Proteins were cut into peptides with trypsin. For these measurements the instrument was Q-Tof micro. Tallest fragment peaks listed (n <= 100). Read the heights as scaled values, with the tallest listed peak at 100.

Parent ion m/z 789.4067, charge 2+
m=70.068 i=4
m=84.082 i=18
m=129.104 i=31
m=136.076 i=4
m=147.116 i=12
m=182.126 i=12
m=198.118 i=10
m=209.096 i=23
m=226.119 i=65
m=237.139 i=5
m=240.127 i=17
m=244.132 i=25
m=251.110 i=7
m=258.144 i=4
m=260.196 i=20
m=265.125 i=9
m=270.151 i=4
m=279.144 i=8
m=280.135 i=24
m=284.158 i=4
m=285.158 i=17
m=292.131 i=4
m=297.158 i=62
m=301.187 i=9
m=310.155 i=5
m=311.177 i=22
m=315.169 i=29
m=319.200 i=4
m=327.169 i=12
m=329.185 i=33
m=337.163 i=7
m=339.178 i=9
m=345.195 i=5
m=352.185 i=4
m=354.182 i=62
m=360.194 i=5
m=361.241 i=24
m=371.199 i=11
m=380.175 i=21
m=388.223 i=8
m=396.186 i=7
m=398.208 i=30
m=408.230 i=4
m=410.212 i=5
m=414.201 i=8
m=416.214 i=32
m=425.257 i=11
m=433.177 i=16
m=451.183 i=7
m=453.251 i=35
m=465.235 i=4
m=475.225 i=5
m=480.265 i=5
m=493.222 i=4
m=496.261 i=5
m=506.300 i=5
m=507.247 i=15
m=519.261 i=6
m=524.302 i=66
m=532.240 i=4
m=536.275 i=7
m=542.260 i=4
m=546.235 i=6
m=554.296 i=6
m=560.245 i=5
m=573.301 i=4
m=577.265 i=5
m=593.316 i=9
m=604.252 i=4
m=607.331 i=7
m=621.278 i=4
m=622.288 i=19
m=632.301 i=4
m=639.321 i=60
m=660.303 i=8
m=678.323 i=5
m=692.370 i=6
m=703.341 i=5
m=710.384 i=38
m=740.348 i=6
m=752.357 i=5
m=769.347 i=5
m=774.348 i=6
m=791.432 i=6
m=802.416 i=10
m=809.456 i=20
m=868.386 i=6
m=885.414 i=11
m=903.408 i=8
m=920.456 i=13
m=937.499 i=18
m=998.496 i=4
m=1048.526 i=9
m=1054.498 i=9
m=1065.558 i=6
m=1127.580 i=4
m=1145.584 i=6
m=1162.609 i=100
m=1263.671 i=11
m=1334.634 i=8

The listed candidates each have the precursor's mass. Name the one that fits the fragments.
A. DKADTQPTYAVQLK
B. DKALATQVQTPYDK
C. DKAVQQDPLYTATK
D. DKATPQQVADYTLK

D
b and y ions matched in the spectrum: 7 for A, 4 for B, 5 for C and 15 for D.

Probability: 0.99
Annotated peaks: y10 1162.609; y4 524.302; b2-H2O 226.119; b3-H2O 297.158; int PQQ 354.182; y5 639.321; y6 710.384; int PQQV 453.251; b4 416.214; y1-H2O 129.104; b4-H2O 398.208; b3 315.169; b2 244.132; y3 361.241; y2 260.196; y7 809.456; y5-NH3 622.288; y8 937.499; imm K-NH3 84.082; y8-NH3 920.456; int TPQ 327.169; y1 147.116; y11 1263.671; b10 1054.498; y9-NH3 1048.526; int KAT 301.187; a4 388.223; int QVAD 414.201; int ADYT 451.183; y10-NH3 1145.584; b10-NH3^2 519.261; y9 1065.558; y7-H2O 791.432; y6-H2O 692.370; y4-H2O 506.300; b7-NH3 752.357; imm Y 136.076; imm P 70.068; y10-NH3^2 573.301; int DYTL 493.222